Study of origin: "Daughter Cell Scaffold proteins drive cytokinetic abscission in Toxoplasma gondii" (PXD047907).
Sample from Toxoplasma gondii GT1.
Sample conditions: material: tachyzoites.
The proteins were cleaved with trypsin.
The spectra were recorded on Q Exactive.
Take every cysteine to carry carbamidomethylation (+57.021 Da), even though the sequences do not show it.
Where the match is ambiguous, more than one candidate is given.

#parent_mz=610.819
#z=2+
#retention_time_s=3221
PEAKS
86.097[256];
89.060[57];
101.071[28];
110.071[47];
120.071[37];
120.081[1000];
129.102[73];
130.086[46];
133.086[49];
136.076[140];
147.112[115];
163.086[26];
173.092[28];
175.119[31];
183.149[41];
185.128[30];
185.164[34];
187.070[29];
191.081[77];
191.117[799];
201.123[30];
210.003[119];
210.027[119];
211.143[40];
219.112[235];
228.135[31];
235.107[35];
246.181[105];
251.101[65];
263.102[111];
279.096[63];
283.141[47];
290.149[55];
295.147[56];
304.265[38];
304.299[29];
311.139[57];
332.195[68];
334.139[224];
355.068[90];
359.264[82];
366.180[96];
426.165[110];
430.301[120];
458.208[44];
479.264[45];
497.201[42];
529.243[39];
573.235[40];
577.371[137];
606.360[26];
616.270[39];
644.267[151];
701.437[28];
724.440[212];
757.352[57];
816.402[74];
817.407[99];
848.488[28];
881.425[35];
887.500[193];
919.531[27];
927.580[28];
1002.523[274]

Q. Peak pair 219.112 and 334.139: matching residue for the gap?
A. The distance between the peaks is 115.027, which fits the residue mass of aspartate (D), 115.027.

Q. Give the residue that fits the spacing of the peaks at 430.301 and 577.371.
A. The separation is 147.070, consistent with phenylalanine (F) at residue mass 147.068.

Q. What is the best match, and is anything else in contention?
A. AFDYFFALVK - 99%

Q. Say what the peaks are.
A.
| m/z | ion |
|---|---|
| 147.112 | y1 |
| 246.181 | y2 |
| 359.264 | y3 |
| 430.301 | y4 |
| 577.371 | y5 |
| 724.440 | y6 |
| 887.500 | y7 |
| 1002.523 | y8 |
| 219.112 | b2 |
| 334.139 | b3 |
| 497.201 | b4 |
| 644.267 | b5 |
| 129.102 | y1-H2O |
| 130.086 | y1-NH3 |
| 191.117 | a2 |
| 616.270 | a5 |
| 185.128 | int AL |
| 235.107 | int FD-CO |
| 251.101 | int DY-CO |
| 263.102 | int FD |
| 279.096 | int DY |
| 283.141 | int YF-CO |
| 311.139 | int YF |
| 332.195 | int FAL |
| 366.180 | int FFA |
| 426.165 | int FDY |
| 458.208 | int YFF |
| 479.264 | int FFAL |
| 529.243 | int YFFA |
| 573.235 | int FDYF |
| 86.097 | imm. L/I |
| 120.081 | imm. F |
| 136.076 | imm. Y |

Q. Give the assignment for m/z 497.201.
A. The signal at m/z 497.201 corresponds to b4, namely the first 4 residues (AFDY), charge 1+.